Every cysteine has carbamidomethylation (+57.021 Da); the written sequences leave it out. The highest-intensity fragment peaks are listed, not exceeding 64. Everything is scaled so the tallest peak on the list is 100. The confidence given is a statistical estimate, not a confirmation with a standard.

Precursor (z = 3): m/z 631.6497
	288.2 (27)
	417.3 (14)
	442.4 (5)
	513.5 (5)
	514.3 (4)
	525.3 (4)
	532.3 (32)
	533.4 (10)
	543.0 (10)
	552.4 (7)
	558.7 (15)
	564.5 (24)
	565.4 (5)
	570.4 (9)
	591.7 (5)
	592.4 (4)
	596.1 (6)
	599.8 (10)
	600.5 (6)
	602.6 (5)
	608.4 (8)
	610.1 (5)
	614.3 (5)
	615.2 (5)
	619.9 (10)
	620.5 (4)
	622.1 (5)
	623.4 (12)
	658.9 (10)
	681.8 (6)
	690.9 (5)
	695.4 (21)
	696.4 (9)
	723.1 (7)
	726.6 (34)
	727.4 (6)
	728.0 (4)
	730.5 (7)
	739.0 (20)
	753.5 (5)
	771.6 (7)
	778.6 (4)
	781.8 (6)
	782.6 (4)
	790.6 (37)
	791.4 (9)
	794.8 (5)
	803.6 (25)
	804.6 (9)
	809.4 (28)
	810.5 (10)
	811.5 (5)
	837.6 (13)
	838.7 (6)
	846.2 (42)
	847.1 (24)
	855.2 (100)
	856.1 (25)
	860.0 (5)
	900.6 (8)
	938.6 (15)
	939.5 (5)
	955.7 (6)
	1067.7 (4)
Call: AIEKAKGGAEENYDELR - 99%
Mass error: -0.2 ppm; Bond coverage: 11 of 16; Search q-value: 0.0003; Protein: Probable transcriptional regulatory protein YeeI (yeeI, O31509); Species: Bacillus subtilis; Precursor neutral mass: 1891.927 Da; Order not shown by the fragments: A1-I2, K6-E10
Marked peaks:
	288.2 (27) "y2"
	417.3 (14) "y3"
	442.4 (5) "b4"
	513.5 (5) "b5"
	514.3 (4) "unassigned"
	525.3 (4) "unassigned"
	532.3 (32) "y4"
	533.4 (10) "y4 isotope"
	543.0 (10) "b11^2"
	552.4 (7) "unassigned"
	558.7 (15) "unassigned"
	564.5 (24) "unassigned"
	565.4 (5) "unassigned"
	570.4 (9) "unassigned"
	591.7 (5) "unassigned"
	592.4 (4) "unassigned"
	596.1 (6) "unassigned"
	599.8 (10) "b12^2"
	600.5 (6) "unassigned"
	602.6 (5) "unassigned"
	608.4 (8) "unassigned"
	610.1 (5) "unassigned"
	614.3 (5) "unassigned"
	615.2 (5) "unassigned"
	619.9 (10) "unassigned"
	620.5 (4) "unassigned"
	622.1 (5) "unassigned"
	623.4 (12) "b6-H2O"
	658.9 (10) "unassigned"
	681.8 (6) "unassigned"
	690.9 (5) "y12^2"
	695.4 (21) "y5"
	696.4 (9) "y5 isotope"
	723.1 (7) "unassigned"
	726.6 (34) "y13^2"
	727.4 (6) "unassigned"
	728.0 (4) "unassigned"
	730.5 (7) "unassigned"
	739.0 (20) "b14^2"
	753.5 (5) "unassigned"
	771.6 (7) "unassigned"
	778.6 (4) "unassigned"
	781.8 (6) "unassigned"
	782.6 (4) "unassigned"
	790.6 (37) "y14^2"
	791.4 (9) "unassigned"
	794.8 (5) "unassigned"
	803.6 (25) "b15^2"
	804.6 (9) "unassigned"
	809.4 (28) "y6"
	810.5 (10) "y6 isotope"
	811.5 (5) "unassigned"
	837.6 (13) "unassigned"
	838.7 (6) "unassigned"
	846.2 (42) "unassigned"
	847.1 (24) "unassigned"
	855.2 (100) "y15^2"
	856.1 (25) "unassigned"
	860.0 (5) "b16^2"
	900.6 (8) "unassigned"
	938.6 (15) "y7"
	939.5 (5) "y7 isotope"
	955.7 (6) "b10"
	1067.7 (4) "unassigned"

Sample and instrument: The sample originates from Bacillus subtilis subsp. subtilis str. 168. The sample was digested using trypsin. Note that fragmentation was by CID. Fragment masses are of low resolution, good to about 0.5 m/z.